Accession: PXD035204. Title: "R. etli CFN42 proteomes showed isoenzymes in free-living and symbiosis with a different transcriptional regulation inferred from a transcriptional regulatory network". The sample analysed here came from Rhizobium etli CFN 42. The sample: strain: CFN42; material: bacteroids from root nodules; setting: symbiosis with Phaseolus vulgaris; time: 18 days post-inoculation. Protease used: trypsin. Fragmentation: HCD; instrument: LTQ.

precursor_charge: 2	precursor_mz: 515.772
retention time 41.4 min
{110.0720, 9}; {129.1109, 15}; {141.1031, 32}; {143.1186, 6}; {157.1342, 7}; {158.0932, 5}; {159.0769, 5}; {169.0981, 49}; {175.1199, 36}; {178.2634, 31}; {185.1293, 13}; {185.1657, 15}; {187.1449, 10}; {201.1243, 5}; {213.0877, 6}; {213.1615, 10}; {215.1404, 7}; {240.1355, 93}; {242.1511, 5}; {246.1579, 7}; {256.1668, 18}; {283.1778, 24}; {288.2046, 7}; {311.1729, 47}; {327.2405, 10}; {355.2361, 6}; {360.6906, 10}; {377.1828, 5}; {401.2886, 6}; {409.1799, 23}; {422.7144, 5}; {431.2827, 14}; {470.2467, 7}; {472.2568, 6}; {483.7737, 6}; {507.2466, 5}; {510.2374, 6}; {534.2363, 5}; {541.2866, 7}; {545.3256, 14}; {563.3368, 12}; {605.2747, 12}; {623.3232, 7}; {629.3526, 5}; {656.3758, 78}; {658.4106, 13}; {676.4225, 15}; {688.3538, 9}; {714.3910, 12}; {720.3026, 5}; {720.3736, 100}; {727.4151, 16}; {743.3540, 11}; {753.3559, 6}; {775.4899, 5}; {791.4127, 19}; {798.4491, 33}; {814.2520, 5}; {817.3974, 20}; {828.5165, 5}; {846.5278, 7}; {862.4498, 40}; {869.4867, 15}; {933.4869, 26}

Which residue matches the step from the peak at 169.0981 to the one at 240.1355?
Gap 71.0374: alanine (A), residue mass 71.0371.

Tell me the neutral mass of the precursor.
By the relation M = (m/z − 1.00728) × 2, M is 1029.529 Da.

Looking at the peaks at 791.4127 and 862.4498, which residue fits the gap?
That is a gap of 71.0371, so it matches alanine (A) (residue mass 71.0371).

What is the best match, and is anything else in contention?
1. PAAAPLTSM[+15.9949]R (near certain, 99%)

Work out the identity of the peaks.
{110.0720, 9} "?"; {129.1109, 15} "?"; {141.1031, 32} "a2"; {143.1186, 6} "?"; {157.1342, 7} "?"; {158.0932, 5} "y1-NH3"; {159.0769, 5} "?"; {169.0981, 49} "b2"; {175.1199, 36} "y1"; {178.2634, 31} "?"; {185.1293, 13} "?"; {185.1657, 15} "?"; {187.1449, 10} "int. LT-CO"; {201.1243, 5} "?"; {213.0877, 6} "?"; {213.1615, 10} "?"; {215.1404, 7} "int. LT"; {240.1355, 93} "b3"; {242.1511, 5} "?"; {246.1579, 7} "?"; {256.1668, 18} "?"; {283.1778, 24} "a4"; {288.2046, 7} "?"; {311.1729, 47} "b4"; {327.2405, 10} "?"; {355.2361, 6} "?"; {360.6906, 10} "y6 2+"; {377.1828, 5} "?"; {401.2886, 6} "?"; {409.1799, 23} "?"; {422.7144, 5} "?"; {431.2827, 14} "?"; {470.2467, 7} "?"; {472.2568, 6} "?"; {483.7737, 6} "parent-CH4SO 2+"; {507.2466, 5} "?"; {510.2374, 6} "y4"; {534.2363, 5} "?"; {541.2866, 7} "?"; {545.3256, 14} "?"; {563.3368, 12} "?"; {605.2747, 12} "?"; {623.3232, 7} "y5"; {629.3526, 5} "?"; {656.3758, 78} "y6-CH4SO"; {658.4106, 13} "?"; {676.4225, 15} "?"; {688.3538, 9} "?"; {714.3910, 12} "?"; {720.3026, 5} "?"; {720.3736, 100} "y6"; {727.4151, 16} "y7-CH4SO"; {743.3540, 11} "?"; {753.3559, 6} "?"; {775.4899, 5} "?"; {791.4127, 19} "y7"; {798.4491, 33} "y8-CH4SO"; {814.2520, 5} "?"; {817.3974, 20} "?"; {828.5165, 5} "?"; {846.5278, 7} "?"; {862.4498, 40} "y8"; {869.4867, 15} "y9-CH4SO"; {933.4869, 26} "y9"

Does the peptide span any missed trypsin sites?
None present.

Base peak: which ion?
It is y6 at m/z 720.3736: the last 6 residues (PLTSMR), charge 1+.

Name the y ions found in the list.
y1, y4, y5, y6, y7, y8 and y9.